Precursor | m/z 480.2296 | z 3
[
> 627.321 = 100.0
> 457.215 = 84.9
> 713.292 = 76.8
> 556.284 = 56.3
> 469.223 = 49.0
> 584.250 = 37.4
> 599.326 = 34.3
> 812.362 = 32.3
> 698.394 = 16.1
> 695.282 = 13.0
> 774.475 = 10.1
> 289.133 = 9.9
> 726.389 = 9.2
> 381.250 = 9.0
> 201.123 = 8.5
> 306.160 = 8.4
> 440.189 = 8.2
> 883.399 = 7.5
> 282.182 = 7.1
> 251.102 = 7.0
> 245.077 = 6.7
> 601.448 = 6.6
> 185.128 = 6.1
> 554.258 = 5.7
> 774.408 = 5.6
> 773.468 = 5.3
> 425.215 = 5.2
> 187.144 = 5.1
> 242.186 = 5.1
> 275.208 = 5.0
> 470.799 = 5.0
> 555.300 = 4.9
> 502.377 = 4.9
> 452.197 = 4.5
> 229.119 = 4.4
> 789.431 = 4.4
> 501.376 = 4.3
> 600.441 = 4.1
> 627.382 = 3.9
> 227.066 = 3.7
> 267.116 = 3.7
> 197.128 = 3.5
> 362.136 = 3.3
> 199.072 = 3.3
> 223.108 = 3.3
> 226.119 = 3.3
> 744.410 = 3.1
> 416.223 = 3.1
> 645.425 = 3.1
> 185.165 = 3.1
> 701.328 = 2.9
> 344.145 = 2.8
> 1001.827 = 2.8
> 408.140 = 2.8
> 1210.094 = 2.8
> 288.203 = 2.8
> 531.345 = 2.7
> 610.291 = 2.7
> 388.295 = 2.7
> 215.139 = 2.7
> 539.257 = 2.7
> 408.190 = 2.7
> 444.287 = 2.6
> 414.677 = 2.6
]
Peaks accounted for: 306.160 = y2; 469.223 = y3; 584.250 = y4; 713.292 = y5; 812.362 = y6; 883.399 = y7; 457.215 = b4; 556.284 = b5; 627.321 = b6; 726.389 = b7; 289.133 = y2-NH3; 452.197 = y3-NH3; 695.282 = y5-H2O; 440.189 = b4-NH3; 539.257 = b5-NH3; 610.291 = b6-NH3; 599.326 = a6; 698.394 = a7; 201.123 = internal VE-CO; 227.066 = internal ED-H2O; 229.119 = internal VE; 245.077 = internal ED; 344.145 = internal VED; 408.140 = internal EDY
Top hit: RQGDVAVEDYMR [99%]
Calculated mass: 1437.6671 Da
Precursor mass error: -0.1 ppm
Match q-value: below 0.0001
Taxon: Chlorobaculum tepidum

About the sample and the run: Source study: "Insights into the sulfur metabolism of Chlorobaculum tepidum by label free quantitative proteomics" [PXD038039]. Organism(s): Chlorobaculum tepidum TLS. Conditions of this sample: material: whole cell lysate; time: 20 hours post incubation. Proteins were proteolysed with trypsin. Peptides were fragmented with HCD.